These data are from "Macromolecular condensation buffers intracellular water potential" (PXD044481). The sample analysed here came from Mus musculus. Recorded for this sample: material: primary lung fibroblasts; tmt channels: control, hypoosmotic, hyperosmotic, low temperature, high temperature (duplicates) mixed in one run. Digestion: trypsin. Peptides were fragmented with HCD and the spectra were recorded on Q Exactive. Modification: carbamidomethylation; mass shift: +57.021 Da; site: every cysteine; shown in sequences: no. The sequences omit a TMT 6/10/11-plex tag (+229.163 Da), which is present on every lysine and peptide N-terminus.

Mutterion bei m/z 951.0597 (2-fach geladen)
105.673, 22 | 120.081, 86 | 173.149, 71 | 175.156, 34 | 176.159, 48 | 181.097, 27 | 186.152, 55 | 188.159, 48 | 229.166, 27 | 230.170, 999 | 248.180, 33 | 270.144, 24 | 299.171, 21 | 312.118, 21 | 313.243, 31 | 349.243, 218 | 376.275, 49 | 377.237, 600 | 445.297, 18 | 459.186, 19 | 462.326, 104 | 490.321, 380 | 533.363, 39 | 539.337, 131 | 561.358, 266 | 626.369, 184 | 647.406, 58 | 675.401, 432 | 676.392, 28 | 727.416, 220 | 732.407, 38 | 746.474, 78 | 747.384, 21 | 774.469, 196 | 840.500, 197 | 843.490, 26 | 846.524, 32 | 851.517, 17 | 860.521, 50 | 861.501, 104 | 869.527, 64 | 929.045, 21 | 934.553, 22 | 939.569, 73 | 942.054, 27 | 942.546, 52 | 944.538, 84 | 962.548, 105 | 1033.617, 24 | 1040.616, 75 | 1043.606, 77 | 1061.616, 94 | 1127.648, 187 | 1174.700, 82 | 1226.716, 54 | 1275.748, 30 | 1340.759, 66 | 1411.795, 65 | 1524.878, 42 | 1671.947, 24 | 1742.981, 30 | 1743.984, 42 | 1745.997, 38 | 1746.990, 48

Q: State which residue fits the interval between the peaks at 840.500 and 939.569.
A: The spacing comes out at 99.069. That corresponds to valine (V), residue mass 99.068.

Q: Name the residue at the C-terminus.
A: Tyrosine (Y).

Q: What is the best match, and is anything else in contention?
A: {"FLANVSTVLTSKY": "firm, 99%"}

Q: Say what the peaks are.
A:
m/z 120.08: immonium F
m/z 230.17: whole tag
m/z 299.17: internal LAN
m/z 349.24: a1
m/z 377.24: b1
m/z 445.30: internal SK
m/z 462.33: a2
m/z 490.32: b2
m/z 533.36: a3
m/z 539.34: y2
m/z 561.36: b3
m/z 626.37: y3
m/z 647.41: a4
m/z 675.40: b4
m/z 727.42: y4
m/z 746.47: a5
m/z 774.47: b5
m/z 840.50: y5
m/z 843.49: b6-18
m/z 851.52: b12-18^2
m/z 860.52: b12^2
m/z 861.50: b6
m/z 934.55: a7
m/z 939.57: y6
m/z 942.05: parent-18^2
m/z 942.55: parent-17^2
m/z 944.54: b7-18
m/z 962.55: b7
m/z 1033.62: a8
m/z 1040.62: y7
m/z 1043.61: b8-18
m/z 1061.62: b8
m/z 1127.65: y8
m/z 1174.70: b9
m/z 1226.72: y9
m/z 1275.75: b10
m/z 1340.76: y10
m/z 1411.80: y11
m/z 1524.88: y12

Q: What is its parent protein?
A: Hemoglobin subunit alpha (HBA, P01966, Bos taurus), residues 129 to 141.